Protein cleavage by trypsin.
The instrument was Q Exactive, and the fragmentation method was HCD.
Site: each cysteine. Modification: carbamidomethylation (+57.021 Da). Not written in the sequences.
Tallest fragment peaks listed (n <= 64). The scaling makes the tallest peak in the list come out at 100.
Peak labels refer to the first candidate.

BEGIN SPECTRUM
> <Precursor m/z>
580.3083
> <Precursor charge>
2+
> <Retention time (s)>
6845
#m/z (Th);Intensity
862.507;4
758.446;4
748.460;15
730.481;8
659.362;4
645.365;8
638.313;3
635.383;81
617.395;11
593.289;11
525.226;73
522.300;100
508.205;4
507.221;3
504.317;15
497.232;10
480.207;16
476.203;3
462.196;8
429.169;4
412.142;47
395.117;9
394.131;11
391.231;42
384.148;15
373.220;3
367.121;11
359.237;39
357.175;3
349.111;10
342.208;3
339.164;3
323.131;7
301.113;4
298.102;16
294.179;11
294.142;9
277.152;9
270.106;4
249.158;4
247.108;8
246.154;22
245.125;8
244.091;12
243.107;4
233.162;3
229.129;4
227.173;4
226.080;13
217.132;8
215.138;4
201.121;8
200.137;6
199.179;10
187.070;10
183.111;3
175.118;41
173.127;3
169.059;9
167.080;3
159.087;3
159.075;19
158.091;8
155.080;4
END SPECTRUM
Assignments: 175.118 y1 +R, 246.154 y2 +A, 359.237 y3 +L, 522.300 y4 +Y, 635.383 y5 +L, 748.460 y6 +L, 862.507 y7 +N, 169.059 b2 +[Gln->pyro-Glu]-QG, 298.102 b3 +E, 412.142 b4 +N, 525.226 b5 +L, 638.313 b6 +L, 158.091 y1-NH3, 229.129 y2-NH3, 342.208 y3-NH3, 394.131 b4-H2O, 395.117 b4-NH3, 507.221 b5-H2O, 270.106 a3, 384.148 a4, 497.232 a5, 159.075 internal-GE-CO, 187.070 internal-GE, 199.179 internal-LL-CO, 226.080 internal-EN-H2O, 227.173 internal-LL, 244.091 internal-EN, 249.158 internal-LY-CO, 277.152 internal-LY, 301.113 internal-GEN, 339.164 internal-ENL-H2O, 357.175 internal-ENL
Candidate peptides: {"[Gln->pyro-Glu]-QGENLLYLAR": "99%"}
PTMs: cyclisation to pyroglutamate on the N-terminus
Molecular formula: C52H82N14O16
Calculated monoisotopic mass: 1158.6033 Da
Intensity explained: 71%
Cleavages seen: 8 of 9